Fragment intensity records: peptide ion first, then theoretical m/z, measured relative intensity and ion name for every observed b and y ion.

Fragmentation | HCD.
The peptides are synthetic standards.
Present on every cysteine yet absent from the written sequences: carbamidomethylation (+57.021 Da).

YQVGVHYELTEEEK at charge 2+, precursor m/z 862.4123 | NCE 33
147.113 [30] "y1"
276.155 [23] "y2"
292.129 [100] "b2"
391.198 [10] "b3"
405.198 [8] "y3"
448.219 [6] "b4"
534.241 [12] "y4"
589.272 [19] "y9 2+"
635.288 [17] "y5"
667.317 [8] "y11 2+"
684.346 [15] "b6"
716.851 [12] "y12 2+"
748.372 [18] "y6"
847.410 [10] "b7"
877.415 [20] "y7"
976.452 [14] "b8"
1040.478 [40] "y8"
1089.536 [8] "b9"
1177.537 [49] "y9"
1190.584 [6] "b10"
1276.606 [9] "y10"
1319.627 [8] "b11"
1333.627 [31] "y11"
1432.695 [33] "y12"
1448.669 [14] "b12"
1577.712 [5] "b13"

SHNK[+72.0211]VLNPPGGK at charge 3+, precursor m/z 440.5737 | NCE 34
147.113 [17] "y1"
179.608 [3] "y4 2+"
204.134 [8] "y2"
225.098 [32] "b2"
228.134 [17] "y5 2+"
261.156 [16] "y3"
270.132 [8] "b4 2+"
285.156 [1] "y6 2+"
319.666 [1] "b5 2+"
339.141 [21] "b3"
358.208 [62] "y4"
433.230 [6] "b7 2+"
455.261 [100] "y5"
491.290 [3] "y9 2+"
539.257 [81] "b4"
569.304 [22] "y6"
638.326 [42] "b5"
751.410 [11] "b6"
865.453 [2] "b7"

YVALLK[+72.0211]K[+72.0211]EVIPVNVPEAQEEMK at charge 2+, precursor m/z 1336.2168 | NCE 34
147.113 [12] "y1"
263.139 [9] "b2"
334.176 [27] "b3"
447.260 [9] "b4"
760.460 [11] "b6"
961.430 [100] "y8"
1060.498 [10] "y9"
1089.619 [10] "b8"
1370.662 [77] "y12"

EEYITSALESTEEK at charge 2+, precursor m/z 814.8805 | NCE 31
147.113 [34] "y1"
259.092 [97] "b2"
276.155 [8] "y2"
405.198 [11] "y3"
418.206 [7] "y7 2+"
422.156 [67] "b3"
506.246 [13] "y4"
593.278 [36] "y5"
604.306 [1] "y11 2+"
636.288 [2] "b5"
722.320 [20] "y6"
723.320 [15] "b6"
794.357 [7] "b7"
835.404 [47] "y7"
906.441 [30] "y8"
907.441 [7] "b8"
993.474 [41] "y9"
1094.521 [100] "y10"
1123.515 [1] "b10"
1207.605 [23] "y11"
1370.669 [16] "y12"

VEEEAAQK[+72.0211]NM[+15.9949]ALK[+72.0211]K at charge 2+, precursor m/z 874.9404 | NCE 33
147.113 [44] "y1"
229.118 [100] "b2"
347.229 [96] "y2"
358.161 [41] "b3"
460.313 [26] "y3"
487.203 [18] "b4"
531.350 [40] "y4"
558.241 [11] "b5"
629.278 [10] "b6"
678.385 [14] "y5"
792.428 [44] "y6"
992.544 [47] "y7"
1120.603 [27] "y8"
1191.640 [38] "y9"
1262.677 [30] "y10"
1391.720 [12] "y11"
1520.762 [9] "y12"

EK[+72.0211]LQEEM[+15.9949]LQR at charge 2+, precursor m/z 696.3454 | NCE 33
175.119 [28] "y1"
303.178 [27] "y2"
330.166 [80] "b2"
416.262 [21] "y3"
443.250 [21] "b3"
475.224 [3] "y7 2+"
531.766 [2] "y8 2+"
563.297 [23] "y4"
571.309 [3] "b4"
631.824 [3] "y9 2+"
692.340 [49] "y5"
700.351 [1] "b5"
821.382 [86] "y6"
829.394 [1] "b6"
949.441 [100] "y7"
976.429 [1] "b7"
1062.525 [98] "y8"

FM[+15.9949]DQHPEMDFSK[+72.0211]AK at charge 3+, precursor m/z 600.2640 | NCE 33
147.113 [19] "y1"
218.150 [19] "y2"
295.111 [15] "b2"
326.687 [1] "y5 2+"
338.131 [1] "b5 2+"
410.138 [6] "b3"
418.266 [12] "y3"
451.179 [5] "b7 2+"
505.298 [22] "y4"
538.197 [5] "b4"
562.768 [31] "y9 2+"
574.213 [4] "b9 2+"
631.298 [16] "y10 2+"
652.366 [26] "y5"
675.255 [13] "b5"
695.327 [5] "y11 2+"
752.840 [23] "y12 2+"
767.393 [26] "y6"
826.358 [24] "y13 2+"
898.434 [41] "y7"
901.351 [2] "b7"
1027.476 [22] "y8"
1124.529 [100] "y9"
1147.418 [5] "b9"
1261.588 [5] "y10"
1381.519 [2] "b11"

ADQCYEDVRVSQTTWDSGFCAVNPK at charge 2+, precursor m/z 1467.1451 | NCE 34
147.113 [19] "y1"
244.166 [100] "y2"
358.208 [54] "y3"
457.277 [29] "y4"
688.345 [14] "y6"
979.467 [22] "y9"

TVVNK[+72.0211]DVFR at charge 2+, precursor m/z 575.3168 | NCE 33
175.119 [12] "y1"
201.123 [40] "b2"
300.192 [3] "b3"
322.187 [6] "y2"
368.703 [1] "y5 2+"
414.235 [3] "b4"
421.256 [11] "y3"
425.725 [3] "y6 2+"
475.259 [3] "y7 2+"
536.283 [14] "y4"
736.399 [18] "y5"
850.442 [61] "y6"
949.510 [100] "y7"
1048.579 [1] "y8"

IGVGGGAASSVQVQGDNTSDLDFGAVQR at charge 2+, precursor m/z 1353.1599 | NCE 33
175.119 [35] "y1"
303.178 [16] "y2"
402.246 [20] "y3"
530.305 [25] "y5"
677.373 [100] "y6"
792.400 [22] "y7"
905.484 [48] "y8"
984.511 [10] "b12"
1083.579 [12] "b13"
1107.543 [14] "y10"
1208.591 [18] "y11"
1322.634 [41] "y12"
1494.682 [67] "y14"
1622.740 [32] "y15"
1721.809 [17] "y16"
1849.868 [13] "y17"

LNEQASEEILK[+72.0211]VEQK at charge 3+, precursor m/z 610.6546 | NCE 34
147.113 [23] "y1"
228.134 [11] "b2"
275.171 [24] "y2"
352.203 [5] "y5 2+"
357.177 [17] "b3"
404.214 [22] "y3"
408.745 [12] "y6 2+"
485.235 [10] "b4"
503.282 [59] "y4"
556.273 [11] "b5"
643.305 [3] "b6"
703.398 [100] "y5"
772.347 [7] "b7"
816.483 [88] "y6"
901.390 [23] "b8"
929.567 [17] "y7"
1014.474 [9] "b9"
1058.609 [6] "y8"
1127.558 [3] "b10"

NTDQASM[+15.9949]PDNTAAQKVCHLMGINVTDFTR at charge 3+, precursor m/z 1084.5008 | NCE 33
175.119 [51] "y1"
216.098 [23] "b2"
276.167 [5] "y2"
331.125 [8] "b3"
423.235 [45] "y3"
459.183 [11] "b4"
530.221 [11] "b5"
538.262 [7] "y4"
617.253 [6] "b6"
639.310 [10] "y5"
702.359 [18] "y12 2+"
738.378 [8] "y6"
852.421 [36] "y7"
965.505 [15] "y8"
1022.527 [100] "y9"